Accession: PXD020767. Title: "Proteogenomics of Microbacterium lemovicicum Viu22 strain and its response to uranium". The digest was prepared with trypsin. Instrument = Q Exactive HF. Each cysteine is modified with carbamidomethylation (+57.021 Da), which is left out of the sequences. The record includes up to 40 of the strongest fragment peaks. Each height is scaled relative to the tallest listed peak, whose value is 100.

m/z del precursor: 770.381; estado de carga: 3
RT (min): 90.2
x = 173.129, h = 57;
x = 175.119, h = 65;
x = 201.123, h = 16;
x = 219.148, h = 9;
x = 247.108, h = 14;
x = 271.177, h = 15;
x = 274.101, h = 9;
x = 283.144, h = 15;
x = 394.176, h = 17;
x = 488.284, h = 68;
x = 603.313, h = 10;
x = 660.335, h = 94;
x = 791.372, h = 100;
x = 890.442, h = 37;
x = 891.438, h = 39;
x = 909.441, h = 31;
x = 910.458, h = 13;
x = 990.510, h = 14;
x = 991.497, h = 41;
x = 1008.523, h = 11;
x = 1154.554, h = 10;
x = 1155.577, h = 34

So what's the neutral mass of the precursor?
The expression (m/z − 1.00728) × 3 evaluates to 2308.121 Da.

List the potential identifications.
VTGDLQHASVFYTVMGDEALR
Estimated confidence: 0.99
Other candidates: none in contention

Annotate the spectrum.
y7+ at 791.372; y6+ at 660.335; y4+ at 488.284; y1+ at 175.119; a2+ at 173.129; y9+ at 991.497; b9-H2O+ at 891.438; y8+ at 890.442; b11+ at 1155.577; b9+ at 909.441; b2+ at 201.123; y2-NH3+ at 271.177; b10-H2O+ at 990.510; b10+ at 1008.523; y5+ at 603.313; y10+ at 1154.554

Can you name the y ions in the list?
y1, y4, y5, y6, y7, y8, y9 and y10.